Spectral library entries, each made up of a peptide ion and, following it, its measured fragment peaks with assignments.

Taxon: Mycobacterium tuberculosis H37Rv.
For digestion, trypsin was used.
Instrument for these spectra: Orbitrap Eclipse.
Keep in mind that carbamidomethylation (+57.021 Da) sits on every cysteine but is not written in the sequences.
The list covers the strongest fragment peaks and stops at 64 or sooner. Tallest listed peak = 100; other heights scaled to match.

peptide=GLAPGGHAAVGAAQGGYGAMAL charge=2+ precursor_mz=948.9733
119.049 = 100 | 128.221 = 21 | 136.076 = 88 Y immonium | 140.331 = 23 | 143.118 = 30 a2
155.082 = 23 | 171.114 = 27 b2 | 175.090 = 32 | 181.652 = 31 | 181.668 = 69
193.096 = 26 | 203.085 = 47 | 203.139 = 43 y2 | 221.091 = 29 | 321.162 = 42
329.463 = 27 | 349.161 = 32 PGGH internal | 360.098 = 26 | 392.203 = 31 | 406.175 = 42 QGGY internal
420.200 = 63 PGGHA internal | 461.214 = 41 | 481.050 = 27 | 491.236 = 84 PGGHAA internal | 536.017 = 33
551.773 = 27 | 562.294 = 22 | 565.580 = 30 | 590.305 = 89 b7 | 617.136 = 25
626.294 = 74 | 633.345 = 34 a8 | 646.291 = 31 | 661.344 = 67 b8 | 718.364 = 86 b17++
732.381 = 47 b9 | 761.405 = 37 | 772.758 = 30 | 789.403 = 56 | 831.449 = 83 b10
860.459 = 34 | 932.484 = 29 | 959.503 = 77 b12 | 1030.539 = 45 b13 | 1031.527 = 59
1158.593 = 37 b14 | 1272.647 = 47 b16
Estimated confidence: 99%

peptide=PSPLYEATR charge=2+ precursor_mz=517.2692
110.060 = 7 | 120.081 = 5 | 127.086 = 7 | 129.102 = 5 | 145.097 = 33
155.081 = 42 | 157.097 = 28 a2 | 157.133 = 26 | 167.081 = 4 b2-H2O | 171.149 = 26
173.092 = 24 | 175.119 = 14 y1 | 181.097 = 8 | 181.664 = 8 | 183.149 = 28
185.092 = 19 b2 | 185.128 = 11 | 187.144 = 5 | 199.144 = 5 | 211.144 = 13
215.139 = 6 | 226.118 = 62 | 243.134 = 4 | 244.131 = 6 | 244.165 = 14
287.150 = 5 | 304.176 = 6 | 314.169 = 5 | 329.193 = 6 y3-H2O | 347.203 = 8 y3
395.234 = 15 | 400.267 = 9 | 419.242 = 8 | 425.227 = 38 y7++ | 430.754 = 14
433.221 = 8 | 476.252 = 25 y4 | 481.276 = 7 | 521.270 = 6 | 546.306 = 7
547.335 = 63 | 600.352 = 7 | 605.305 = 13 | 617.337 = 8 | 634.348 = 8
639.310 = 75 y5 | 658.367 = 9 | 661.367 = 8 | 676.378 = 100 | 720.333 = 13
732.406 = 8 | 733.417 = 8 | 752.394 = 37 y6 | 772.423 = 6 | 789.461 = 66
819.390 = 9 | 835.360 = 52 | 843.473 = 7 | 849.447 = 68 y7 | 860.499 = 75
862.491 = 14 | 934.428 = 10 | 936.478 = 25 y8 | 961.544 = 5
Estimated confidence: 99%

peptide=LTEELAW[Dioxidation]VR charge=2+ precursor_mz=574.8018
110.071 = 5 | 120.080 = 8 | 125.107 = 4 | 129.101 = 5 | 136.076 = 4
142.122 = 15 | 152.106 = 8 | 158.091 = 3 y1-NH3 | 169.132 = 5 | 173.127 = 5
175.118 = 26 y1 | 181.652 = 3 | 187.107 = 15 | 187.143 = 30 a2 | 197.128 = 18 b2-H2O
203.102 = 8 TE-CO internal | 213.086 = 6 TE-H2O internal | 215.102 = 7 | 215.138 = 20 b2 | 231.096 = 12 TE internal
241.081 = 6 EE-H2O internal | 242.150 = 4 | 259.092 = 8 EE internal | 274.187 = 8 y2 | 324.156 = 8
326.171 = 10 b3-H2O | 338.693 = 4 y5++ | 342.166 = 5 | 354.167 = 4 | 360.140 = 8 TEE internal
361.183 = 9 | 455.216 = 3 b4-H2O | 458.237 = 5 | 473.223 = 5 b4 | 475.230 = 21 y3-NH3
492.257 = 17 y3 | 508.252 = 19 | 530.354 = 6 | 563.294 = 57 y4 | 605.308 = 9
636.346 = 8 | 662.328 = 9 | 676.378 = 53 y5 | 679.353 = 6 | 731.409 = 5
734.357 = 4 | 747.376 = 3 | 764.405 = 10 | 773.360 = 5 | 776.403 = 5
787.412 = 5 y6-H2O | 790.385 = 15 | 802.443 = 6 | 805.422 = 58 y6 | 807.412 = 11
808.405 = 3 | 821.381 = 15 | 916.453 = 10 y7-H2O | 933.486 = 8 | 934.465 = 100 y7
1017.501 = 4 y8-H2O | 1034.517 = 4 | 1035.515 = 35 y8 | 1045.499 = 11
Estimated confidence: 90%